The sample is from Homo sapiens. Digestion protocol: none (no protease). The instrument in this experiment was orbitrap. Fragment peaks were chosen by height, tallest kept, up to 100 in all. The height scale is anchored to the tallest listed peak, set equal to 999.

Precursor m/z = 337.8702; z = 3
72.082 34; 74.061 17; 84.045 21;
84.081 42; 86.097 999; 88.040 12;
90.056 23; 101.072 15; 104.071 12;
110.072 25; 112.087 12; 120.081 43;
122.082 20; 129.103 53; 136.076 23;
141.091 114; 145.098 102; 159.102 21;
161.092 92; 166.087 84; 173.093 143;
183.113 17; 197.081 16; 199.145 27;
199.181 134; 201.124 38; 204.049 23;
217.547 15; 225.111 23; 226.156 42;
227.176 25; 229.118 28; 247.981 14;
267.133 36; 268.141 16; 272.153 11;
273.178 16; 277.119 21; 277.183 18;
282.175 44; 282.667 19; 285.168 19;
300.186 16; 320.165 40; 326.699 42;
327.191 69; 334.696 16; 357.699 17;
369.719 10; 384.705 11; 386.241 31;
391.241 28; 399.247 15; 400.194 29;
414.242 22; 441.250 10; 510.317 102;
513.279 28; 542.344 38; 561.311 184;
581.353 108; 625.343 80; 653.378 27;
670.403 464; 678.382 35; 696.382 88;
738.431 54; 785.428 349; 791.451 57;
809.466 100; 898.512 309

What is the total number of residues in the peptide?
The peptide has 9 residues.

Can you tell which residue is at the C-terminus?
Residue: alanine (A).

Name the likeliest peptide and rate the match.
- LLDQRPKAA [99%]

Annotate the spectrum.
86.097 is imm L/I; 670.403 is y6; 785.428 is y7; 898.512 is y8; 199.181 is a2; 510.317 is int QRPK; 145.098 is y3^2+; 161.092 is y2; 327.191 is y6-NH3^2+; 84.081 is imm K-NH3; 226.156 is int PK; 201.124 is int LD-CO; 542.344 is y5; 386.241 is y4; 400.194 is int DQR; 513.279 is int LDQR; 229.118 is int LD; 653.378 is y6-NH3; 227.176 is b2; 90.056 is y1; 84.045 is imm Q-NH3; 285.168 is int QR; 101.072 is imm Q; 112.087 is imm R-NH3; 88.040 is imm D; 384.705 is y7-NH3^2+; 441.250 is y8-NH3^2+

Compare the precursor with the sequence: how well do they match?
The theoretical value, m/z 337.8697, yields a relative error of +1.5 ppm.

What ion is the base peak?
mz=86.097; ion=imm L/I; description=the immonium ion of leucine or isoleucine